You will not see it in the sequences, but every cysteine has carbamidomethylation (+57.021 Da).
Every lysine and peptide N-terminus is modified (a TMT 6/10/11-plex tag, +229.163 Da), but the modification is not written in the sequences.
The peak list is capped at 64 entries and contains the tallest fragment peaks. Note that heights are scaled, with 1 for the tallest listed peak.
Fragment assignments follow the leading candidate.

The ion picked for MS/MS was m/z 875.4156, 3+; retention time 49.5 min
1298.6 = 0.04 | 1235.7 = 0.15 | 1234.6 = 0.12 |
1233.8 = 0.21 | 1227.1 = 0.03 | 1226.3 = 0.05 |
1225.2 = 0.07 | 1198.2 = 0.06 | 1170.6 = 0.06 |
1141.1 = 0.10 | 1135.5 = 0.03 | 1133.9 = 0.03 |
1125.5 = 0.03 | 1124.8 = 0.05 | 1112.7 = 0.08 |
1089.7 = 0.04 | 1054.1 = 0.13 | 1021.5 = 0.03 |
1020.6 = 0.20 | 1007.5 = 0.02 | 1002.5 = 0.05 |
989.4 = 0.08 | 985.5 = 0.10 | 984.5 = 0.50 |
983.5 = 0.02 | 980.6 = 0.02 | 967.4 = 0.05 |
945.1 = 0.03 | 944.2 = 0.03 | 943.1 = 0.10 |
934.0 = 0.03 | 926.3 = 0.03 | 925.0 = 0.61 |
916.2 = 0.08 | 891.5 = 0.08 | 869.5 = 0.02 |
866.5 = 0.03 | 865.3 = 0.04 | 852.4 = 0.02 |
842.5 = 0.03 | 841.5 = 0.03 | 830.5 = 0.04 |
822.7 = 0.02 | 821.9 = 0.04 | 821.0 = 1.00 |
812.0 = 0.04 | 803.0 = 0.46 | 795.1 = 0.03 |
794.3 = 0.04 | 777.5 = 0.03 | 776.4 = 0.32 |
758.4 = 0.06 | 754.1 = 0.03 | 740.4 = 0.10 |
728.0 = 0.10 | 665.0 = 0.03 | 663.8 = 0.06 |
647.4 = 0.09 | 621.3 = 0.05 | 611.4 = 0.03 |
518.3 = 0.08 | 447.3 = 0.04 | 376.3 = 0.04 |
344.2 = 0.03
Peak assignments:
y1	376.3
y2	447.3
y3	518.3
y4	647.4
y5	776.4
y6	891.5
y7	1020.6
y8	1135.5
y9	1298.6
y10^2	728.0
y12^2	821.0
y14^2	943.1
y15^2	1007.5
y17^2	1112.7
y18^2	1141.1
b1	344.2
b4	611.4
b5	740.4
b7	984.5
b9	1170.6
b10^2	663.8
b12^2	803.0
b14^2	925.0
b15^2	989.4
b16^2	1054.1
b17^2	1089.7
y5-H2O	758.4
y7-H2O	1002.5
b7-NH3	967.4
a6	841.5
y5 iso1	777.5
b7 iso1	985.5
y7 iso1	1021.5
Peptide: NGPLEEDGERYDEDEEAAK
Match confidence: 99%
PTMs: only the fixed ones | Calculated monoisotopic mass: 2623.2291 Da | Backbone bonds with an ion: 15 of 18 | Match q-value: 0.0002 | From protein: Glycogen [starch] synthase, muscle (GYS1, P13807) | Order not shown by the fragments: P3-L4, E6-D7, G8-E9

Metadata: The origin of the sample is Homo sapiens. Sample details: fraction: 2. Protein cleavage by trypsin. MS instrument: Orbitrap Fusion Lumos | fragmentation: CID. MS2 resolution: low (0.5 m/z tolerance).